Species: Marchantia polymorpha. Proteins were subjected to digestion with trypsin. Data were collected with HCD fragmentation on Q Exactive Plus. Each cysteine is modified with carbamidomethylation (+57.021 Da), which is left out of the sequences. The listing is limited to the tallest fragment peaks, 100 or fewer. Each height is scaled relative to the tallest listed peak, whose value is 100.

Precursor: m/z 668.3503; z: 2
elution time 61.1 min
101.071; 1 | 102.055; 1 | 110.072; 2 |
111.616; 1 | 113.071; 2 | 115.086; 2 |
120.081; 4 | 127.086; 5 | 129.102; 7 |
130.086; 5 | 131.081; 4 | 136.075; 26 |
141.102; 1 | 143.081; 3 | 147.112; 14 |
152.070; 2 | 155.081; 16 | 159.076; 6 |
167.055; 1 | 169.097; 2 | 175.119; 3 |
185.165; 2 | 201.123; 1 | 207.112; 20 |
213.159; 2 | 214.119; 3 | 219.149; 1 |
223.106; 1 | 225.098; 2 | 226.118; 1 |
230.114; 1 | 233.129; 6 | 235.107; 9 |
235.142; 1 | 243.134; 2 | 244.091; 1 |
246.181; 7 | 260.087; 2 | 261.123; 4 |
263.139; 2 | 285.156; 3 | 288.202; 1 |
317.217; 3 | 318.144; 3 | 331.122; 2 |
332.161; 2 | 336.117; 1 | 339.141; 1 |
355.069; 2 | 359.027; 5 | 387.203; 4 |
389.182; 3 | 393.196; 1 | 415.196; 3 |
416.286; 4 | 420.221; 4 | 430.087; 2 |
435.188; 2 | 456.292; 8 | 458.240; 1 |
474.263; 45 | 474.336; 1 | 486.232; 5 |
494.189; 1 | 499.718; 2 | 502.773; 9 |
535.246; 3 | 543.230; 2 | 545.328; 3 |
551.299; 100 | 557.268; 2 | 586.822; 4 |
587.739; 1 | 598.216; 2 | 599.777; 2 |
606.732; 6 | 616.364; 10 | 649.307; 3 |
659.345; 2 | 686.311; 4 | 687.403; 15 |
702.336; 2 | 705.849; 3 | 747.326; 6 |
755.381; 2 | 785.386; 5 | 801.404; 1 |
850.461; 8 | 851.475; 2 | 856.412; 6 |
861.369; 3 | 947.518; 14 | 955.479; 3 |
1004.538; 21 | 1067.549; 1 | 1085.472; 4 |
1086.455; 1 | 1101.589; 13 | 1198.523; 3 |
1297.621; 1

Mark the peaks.
551.299 = y11(2+) | 474.263 = y9(2+) | 136.075 = immonium Y | 1004.538 = y10 | 207.112 = a2 | 155.081 = internal-PG | 687.403 = y7 | 947.518 = y9 | 147.112 = y1 | 1101.589 = y11 | 616.364 = y6 | 502.773 = y10(2+) | 235.107 = b2 | 850.461 = y8 | 246.181 = y2 | 129.102 = y1-18 | 233.129 = internal-PY-28 | 486.232 = b5 | 127.086 = internal-PG-28 | 130.086 = y1-17 | 586.822 = y12(2+) | 261.123 = internal-PY | 416.286 = y4 | 415.196 = internal-PGPY | 545.328 = y5 | 143.081 = internal-AA | 318.144 = internal-GPY | 389.182 = b4 | 317.217 = y3 | 115.086 = internal-AA-28 | 659.345 = prec-18(2+) | 557.268 = internal-PGPYAA | 332.161 = b3 | 169.097 = internal-AP | 435.188 = internal-YAAE | 458.240 = a5 | 141.102 = internal-AP-28 | 102.055 = immonium E | 226.118 = internal-APG

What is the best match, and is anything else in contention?
YAPGPYAAEVAVK
Chance of being right: 0.99

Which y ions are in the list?
y1, y2, y3, y4, y5, y6, y7, y8, y9, y10, y11 and y12.